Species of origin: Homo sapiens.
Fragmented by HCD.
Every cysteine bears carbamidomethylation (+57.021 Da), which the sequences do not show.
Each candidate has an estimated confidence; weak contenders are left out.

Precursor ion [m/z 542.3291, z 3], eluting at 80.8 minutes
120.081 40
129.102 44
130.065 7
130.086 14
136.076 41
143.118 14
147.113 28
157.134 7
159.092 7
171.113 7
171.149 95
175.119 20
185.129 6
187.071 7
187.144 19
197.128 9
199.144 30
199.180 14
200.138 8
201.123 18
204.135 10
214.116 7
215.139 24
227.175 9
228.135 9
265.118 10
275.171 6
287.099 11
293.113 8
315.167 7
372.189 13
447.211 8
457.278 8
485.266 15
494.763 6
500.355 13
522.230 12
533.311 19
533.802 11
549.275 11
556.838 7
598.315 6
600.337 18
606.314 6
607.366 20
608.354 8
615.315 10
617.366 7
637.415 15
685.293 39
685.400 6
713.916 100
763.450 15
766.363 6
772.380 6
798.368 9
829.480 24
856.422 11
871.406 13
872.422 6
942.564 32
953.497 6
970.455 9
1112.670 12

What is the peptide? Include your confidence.
  VVGGVTGIITKPVEGAK [confident]

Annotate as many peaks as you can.
  147.113 y1
  275.171 y3
  600.337 y6
  829.480 y8
  942.564 y9
  1112.670 y11
  556.838 y11²⁺
  607.366 y12²⁺
  685.400 y14²⁺
  713.916 y15²⁺
  763.450 y16²⁺
  199.144 b2
  129.102 y1-H2O
  130.086 y1-NH3
  200.138 y2-H2O
  201.123 y2-NH3
  485.266 y5-H2O
  171.149 a2
  143.118 int GI-CO
  171.113 int GI
  187.071 int EG
  187.144 int IT-CO
  197.128 int PV
  199.180 int II-CO
  215.139 int IT
  227.175 int II
  315.167 int GGVT

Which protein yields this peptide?
Intermembrane lipid transfer protein VPS13C (VPS13C, Q709C8), residues 3528 to 3544.